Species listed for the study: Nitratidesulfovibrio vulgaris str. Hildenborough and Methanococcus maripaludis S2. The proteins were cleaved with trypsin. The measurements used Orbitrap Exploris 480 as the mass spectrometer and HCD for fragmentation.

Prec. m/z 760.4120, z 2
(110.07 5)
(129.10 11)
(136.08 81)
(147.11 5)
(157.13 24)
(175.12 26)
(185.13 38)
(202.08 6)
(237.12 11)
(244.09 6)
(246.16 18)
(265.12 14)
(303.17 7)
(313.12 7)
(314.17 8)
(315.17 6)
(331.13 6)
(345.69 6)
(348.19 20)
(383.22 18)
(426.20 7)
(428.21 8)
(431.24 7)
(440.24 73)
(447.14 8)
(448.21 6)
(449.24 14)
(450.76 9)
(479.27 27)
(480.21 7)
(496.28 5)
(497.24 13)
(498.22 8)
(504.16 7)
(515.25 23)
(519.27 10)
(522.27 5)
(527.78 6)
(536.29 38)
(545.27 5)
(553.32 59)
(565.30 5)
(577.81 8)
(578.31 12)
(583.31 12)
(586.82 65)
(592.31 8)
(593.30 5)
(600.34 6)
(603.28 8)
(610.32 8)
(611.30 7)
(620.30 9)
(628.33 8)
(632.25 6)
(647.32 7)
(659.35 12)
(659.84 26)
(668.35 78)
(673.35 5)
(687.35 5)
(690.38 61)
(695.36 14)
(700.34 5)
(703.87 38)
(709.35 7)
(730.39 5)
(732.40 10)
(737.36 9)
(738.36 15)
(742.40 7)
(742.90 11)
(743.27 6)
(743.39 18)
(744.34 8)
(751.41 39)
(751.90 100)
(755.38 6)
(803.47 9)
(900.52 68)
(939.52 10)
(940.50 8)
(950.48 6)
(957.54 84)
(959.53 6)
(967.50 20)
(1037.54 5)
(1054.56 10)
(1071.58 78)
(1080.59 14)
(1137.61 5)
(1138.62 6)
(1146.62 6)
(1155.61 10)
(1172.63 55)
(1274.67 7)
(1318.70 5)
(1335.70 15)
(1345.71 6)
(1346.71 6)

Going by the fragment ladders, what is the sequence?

Given a precursor m/z of 760.4120 and a charge of 2+, the neutral mass equals 1518.809 Da.

From a start of water plus a proton (19.018), the y ions read from the C-terminal end:
y1 175.12: +156.10 = R
y2 246.16: +71.04 = A
y3 383.22: +137.06 = H
y4 440.24: +57.02 = G
y5 553.32: +113.08 = L/I
y6 690.38: +137.06 = H
y7 803.47: +113.09 = L/I
y8 900.52: +97.05 = P
y9 957.54: +57.02 = G
y10 1071.58: +114.04 = N
y11 1172.63: +101.05 = T
y12 1335.70: +163.07 = Y
From the end of the y ladder to the whole peptide (MH+): 184.12 = a gap consistent with A + L/I

b series read N-terminus first; origin at a proton (1.007):
b2 185.13: +184.12 = a gap consistent with A + L/I
b3 348.19: +163.06 = Y
b4 449.24: +101.05 = T
b6 620.30: +171.06 = a gap consistent with G + N
b? 967.50: +347.20 = an unresolved gap
b? 1080.59: +113.09 = L/I
b? 1137.61: +57.02 = G
b? 1274.67: +137.06 = H
b? 1345.71: +71.04 = A
Mass difference, last b ion to MH+ minus H2O: 156.10 = R

Combined: <184.12>YTNGPLHLGHAR. These steps give only the mass of each gap. L = Leu or Ile.

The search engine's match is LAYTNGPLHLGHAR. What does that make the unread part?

184.12: LA, 184.121 by calculation
Whole peptide: calculated 1518.806 Da, measured 1518.809.

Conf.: 99%
Peak identities: 110.07 (imm(H)) | 136.08 (imm(Y)) | 157.13 (a2) | 175.12 (y1) | 185.13 (b2) | 237.12 (internal-YT-CO) | 246.16 (y2) | 265.12 (internal-YT) | 348.19 (b3) | 383.22 (y3) | 440.24 (y4) | 449.24 (b4) | 450.76 (y8^2) | 479.27 (y9^2) | 527.78 (y10-NH3^2) | 536.29 (y10^2) | 545.27 (b5-H2O) | 553.32 (y5) | 577.81 (y11-H2O^2) | 578.31 (y11-NH3^2) | 586.82 (y11^2) | 592.31 (a6) | 603.28 (b6-NH3) | 620.30 (b6) | 659.35 (y12-H2O^2) | 659.84 (y12-NH3^2) | 668.35 (y12^2) | 690.38 (y6) | 695.36 (y13-NH3^2) | 703.87 (y13^2) | 751.41 (parent-H2O^2) | 751.90 (parent-NH3^2) | 803.47 (y7) | 900.52 (y8) | 940.50 (y9-NH3) | 950.48 (b9-NH3) | 957.54 (y9) | 967.50 (b9) | 1054.56 (y10-NH3) | 1071.58 (y10) | 1080.59 (b10) | 1137.61 (b11) | 1138.62 (b11 isotope) | 1155.61 (y11-NH3) | 1172.63 (y11) | 1274.67 (b12) | 1335.70 (y12) | 1345.71 (b13) | 1346.71 (b13 isotope)